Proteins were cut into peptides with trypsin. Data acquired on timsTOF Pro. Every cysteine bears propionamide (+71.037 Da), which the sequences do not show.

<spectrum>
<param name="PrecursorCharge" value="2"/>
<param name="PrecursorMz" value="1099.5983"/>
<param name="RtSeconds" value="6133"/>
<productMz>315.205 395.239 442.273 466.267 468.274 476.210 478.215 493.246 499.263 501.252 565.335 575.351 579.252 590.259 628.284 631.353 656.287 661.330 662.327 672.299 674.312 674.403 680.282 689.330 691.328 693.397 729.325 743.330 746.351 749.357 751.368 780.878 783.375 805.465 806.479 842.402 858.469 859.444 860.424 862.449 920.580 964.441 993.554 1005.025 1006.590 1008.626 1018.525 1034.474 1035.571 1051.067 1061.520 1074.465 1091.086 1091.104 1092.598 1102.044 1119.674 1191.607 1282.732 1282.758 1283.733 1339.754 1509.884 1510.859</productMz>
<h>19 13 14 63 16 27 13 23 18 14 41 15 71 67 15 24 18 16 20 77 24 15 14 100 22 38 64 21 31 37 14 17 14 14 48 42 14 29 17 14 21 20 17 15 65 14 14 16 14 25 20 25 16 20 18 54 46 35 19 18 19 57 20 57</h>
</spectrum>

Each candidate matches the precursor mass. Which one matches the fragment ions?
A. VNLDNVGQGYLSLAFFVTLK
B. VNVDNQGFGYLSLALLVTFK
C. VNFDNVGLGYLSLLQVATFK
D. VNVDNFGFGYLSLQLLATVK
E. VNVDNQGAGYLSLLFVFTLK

Option: C; peptide: VNFDNVGLGYLSLLQVATFK. How many b and y ions match? 0 for A, 0 for B, 14 for C, 3 for D and 0 for E.

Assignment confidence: firm, 99%
Interpreted peaks:
y4: 466.267
y5: 565.335
y6: 693.397
y7: 806.479
y9: 1006.590
y10: 1119.674
y11: 1282.732
y12: 1339.754
y14: 1509.884
b4: 476.210
b5: 590.259
b6: 689.330
b7: 746.351
b8: 859.444
b6-NH3: 672.299
b7-NH3: 729.325
b8-NH3: 842.402
b10-H2O: 1061.520
a6: 661.330
parent-NH3++: 1091.086
y11 isotope: 1283.733